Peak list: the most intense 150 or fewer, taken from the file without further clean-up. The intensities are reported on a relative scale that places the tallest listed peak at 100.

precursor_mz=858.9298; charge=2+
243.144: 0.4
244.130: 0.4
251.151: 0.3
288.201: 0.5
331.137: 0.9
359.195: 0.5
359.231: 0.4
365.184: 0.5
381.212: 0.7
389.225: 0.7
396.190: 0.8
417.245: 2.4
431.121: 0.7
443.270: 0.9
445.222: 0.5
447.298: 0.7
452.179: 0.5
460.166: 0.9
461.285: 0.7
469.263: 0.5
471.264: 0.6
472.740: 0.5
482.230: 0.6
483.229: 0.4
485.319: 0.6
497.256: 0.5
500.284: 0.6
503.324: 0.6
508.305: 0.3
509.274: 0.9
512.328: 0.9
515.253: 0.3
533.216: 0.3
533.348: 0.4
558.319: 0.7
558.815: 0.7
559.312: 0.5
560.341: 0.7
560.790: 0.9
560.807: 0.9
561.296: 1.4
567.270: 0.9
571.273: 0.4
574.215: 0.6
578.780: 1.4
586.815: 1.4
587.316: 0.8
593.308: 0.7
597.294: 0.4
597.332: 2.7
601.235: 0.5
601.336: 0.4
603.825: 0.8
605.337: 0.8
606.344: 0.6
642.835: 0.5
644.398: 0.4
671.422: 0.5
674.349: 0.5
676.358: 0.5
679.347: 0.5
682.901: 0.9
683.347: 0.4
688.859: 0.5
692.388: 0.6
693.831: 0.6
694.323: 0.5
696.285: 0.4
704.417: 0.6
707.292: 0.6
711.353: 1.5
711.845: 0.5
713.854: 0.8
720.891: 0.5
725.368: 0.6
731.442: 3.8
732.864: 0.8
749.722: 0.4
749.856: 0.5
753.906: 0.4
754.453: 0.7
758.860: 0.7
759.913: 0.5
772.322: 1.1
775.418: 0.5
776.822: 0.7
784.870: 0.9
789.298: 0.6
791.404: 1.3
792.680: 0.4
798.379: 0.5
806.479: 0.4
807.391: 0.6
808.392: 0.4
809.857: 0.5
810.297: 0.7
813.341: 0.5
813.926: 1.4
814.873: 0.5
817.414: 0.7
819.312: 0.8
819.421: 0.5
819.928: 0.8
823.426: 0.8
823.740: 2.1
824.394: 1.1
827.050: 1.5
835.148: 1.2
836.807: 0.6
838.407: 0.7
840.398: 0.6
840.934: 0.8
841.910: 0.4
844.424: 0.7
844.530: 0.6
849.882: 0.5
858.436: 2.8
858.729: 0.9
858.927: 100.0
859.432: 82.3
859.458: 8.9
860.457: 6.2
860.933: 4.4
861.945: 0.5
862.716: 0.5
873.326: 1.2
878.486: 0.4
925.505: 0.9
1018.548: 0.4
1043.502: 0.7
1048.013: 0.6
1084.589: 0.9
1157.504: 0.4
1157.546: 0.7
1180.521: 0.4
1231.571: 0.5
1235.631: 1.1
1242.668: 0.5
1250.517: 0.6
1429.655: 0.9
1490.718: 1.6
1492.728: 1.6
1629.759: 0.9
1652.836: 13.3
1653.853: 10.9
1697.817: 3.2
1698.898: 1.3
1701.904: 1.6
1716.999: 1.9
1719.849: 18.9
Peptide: [Gln->pyro-Glu]-QLAGEDM[Oxidation]EISVKELR
Probability correct: 90%
PTMs: cyclisation to pyroglutamate on the N-terminus and oxidation on M7; Molecular formula: C72H121N19O27S; Calculated monoisotopic mass: 1715.8400 Da; Intensity explained: 56%; Backbone bonds with an ion: 9 of 14; Protein: Calpain-1 catalytic subunit (CAPN1, Q27970); Position in protein: 555-569; Taxon: Bos taurus; Observed mass: 1715.845 Da; Order not fixed by the main ion series: Q1-L2, G4-E5, M7-E8, V11-K12, L14-R15
Labelled peaks: y2 288.201, y3 417.245, b5 482.230, b5 iso1 483.229, y9++ 560.807, y5 644.398, y12++ 711.353, y6 731.442, y7 844.530, prec++ 858.927, prec++ iso1 859.432, b8 873.326, y10 1235.631, b13 1429.655, y13 1492.728

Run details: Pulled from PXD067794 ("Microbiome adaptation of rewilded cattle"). Origin (species): Bos taurus. Conditions of this sample: material: feces; setting: rewilded free-ranging herd, forest and coastal foraging; extract: microbial cell protein, in-gel tryptic digest. Protein digestion was performed with trypsin. Instrument used: timsTOF Pro.